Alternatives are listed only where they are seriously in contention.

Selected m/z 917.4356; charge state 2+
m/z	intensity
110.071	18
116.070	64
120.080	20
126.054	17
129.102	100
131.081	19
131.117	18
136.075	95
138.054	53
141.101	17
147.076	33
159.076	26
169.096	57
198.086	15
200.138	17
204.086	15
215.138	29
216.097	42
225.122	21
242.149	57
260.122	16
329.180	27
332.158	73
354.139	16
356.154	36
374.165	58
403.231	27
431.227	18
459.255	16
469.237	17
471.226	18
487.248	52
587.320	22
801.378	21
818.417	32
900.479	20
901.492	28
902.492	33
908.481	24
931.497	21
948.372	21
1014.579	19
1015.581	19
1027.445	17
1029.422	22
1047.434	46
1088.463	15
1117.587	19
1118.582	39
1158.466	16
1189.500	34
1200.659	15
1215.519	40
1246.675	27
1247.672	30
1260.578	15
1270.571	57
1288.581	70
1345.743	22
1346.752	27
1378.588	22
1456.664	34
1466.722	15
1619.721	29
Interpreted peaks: 116.07: y1; 215.14: y2; 242.15: b2; 329.18: b3; 1088.46: b9; 1189.50: b10; 1288.58: b11; 1456.66: b13; 1619.72: b14; 431.23: y4-H2O; 225.12: b2-NH3; 1270.57: b11-H2O; 1260.58: a11; 332.16: internal PAY; 354.14: internal DHT; 110.07: Imm-H; 136.08: Imm-Y
Peptide candidates: {"IQSTYDQDHTVPAYVP": "very strong"}
Mods: none
Molecular formula: C82H120N20O28
Calculated monoisotopic mass: 1832.8581 Da
Error: -0.8 ppm
From protein: Target of Nesh-SH3 (ABI3BP, Q7Z7G0)
Residues: 222-237
Taxon: Homo sapiens
Observed mass: 1832.857 Da
Residues the ladder does not order: I1-Q2, T4-H9, P12-A13

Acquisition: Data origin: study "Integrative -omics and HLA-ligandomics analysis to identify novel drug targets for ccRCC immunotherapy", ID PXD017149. Species of origin: Homo sapiens. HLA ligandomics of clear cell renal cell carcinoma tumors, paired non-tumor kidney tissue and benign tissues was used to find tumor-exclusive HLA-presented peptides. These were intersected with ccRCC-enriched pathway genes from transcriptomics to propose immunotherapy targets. Protease: none. MS instrument: LTQ Orbitrap | fragmentation: HCD.